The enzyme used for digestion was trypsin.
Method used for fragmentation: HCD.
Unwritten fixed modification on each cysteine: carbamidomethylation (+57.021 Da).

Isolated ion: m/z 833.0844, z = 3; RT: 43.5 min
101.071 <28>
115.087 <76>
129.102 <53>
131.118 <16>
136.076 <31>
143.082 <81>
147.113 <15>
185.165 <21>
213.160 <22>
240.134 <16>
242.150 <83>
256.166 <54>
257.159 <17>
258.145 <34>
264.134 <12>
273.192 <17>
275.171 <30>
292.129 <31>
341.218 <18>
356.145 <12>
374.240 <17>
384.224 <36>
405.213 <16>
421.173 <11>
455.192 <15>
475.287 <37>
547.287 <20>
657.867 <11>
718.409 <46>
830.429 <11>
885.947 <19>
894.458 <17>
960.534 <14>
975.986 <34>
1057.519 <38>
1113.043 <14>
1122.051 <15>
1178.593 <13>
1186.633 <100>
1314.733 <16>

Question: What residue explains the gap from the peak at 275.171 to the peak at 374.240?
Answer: The match is valine (V): gap 99.069, residue mass 99.068.

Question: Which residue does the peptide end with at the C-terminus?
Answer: Lysine [K].

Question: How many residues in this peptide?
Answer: 21 amino acid residues.

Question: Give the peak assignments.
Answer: y1 (147.113) | y2 (275.171) | y3 (374.240) | y4 (475.287) | y7 (718.409) | y9 (960.534) | y11 (1186.633) | y12 (1314.733) | y12++ (657.867) | y15++ (830.429) | y16++ (894.458) | y17++ (975.986) | y18++ (1057.519) | b1 (143.082) | b2 (256.166) | b3 (384.224) | b4 (547.287) | y1-H2O (129.102) | y2-H2O (257.159) | y2-NH3 (258.145) | y16-NH3++ (885.947) | y19-NH3++ (1113.043) | a1 (115.087) | int LQ (242.150) | int QY-CO (264.134) | int QY (292.129) | int PEE (356.145) | int LQY (405.213) | int YQE (421.173) | int QYY (455.192) | Imm-Q (101.071) | Imm-Y (136.076)

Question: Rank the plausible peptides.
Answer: (+43.01)-VLQYYQESEKPEELGSVTVQK
Posterior probability: 0.85
Not ruled out: something unlisted, probability 0.15

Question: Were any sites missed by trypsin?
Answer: No.

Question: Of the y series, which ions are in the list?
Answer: y1, y2, y3, y4, y7, y9, y11, y12, y15, y16, y17 and y18.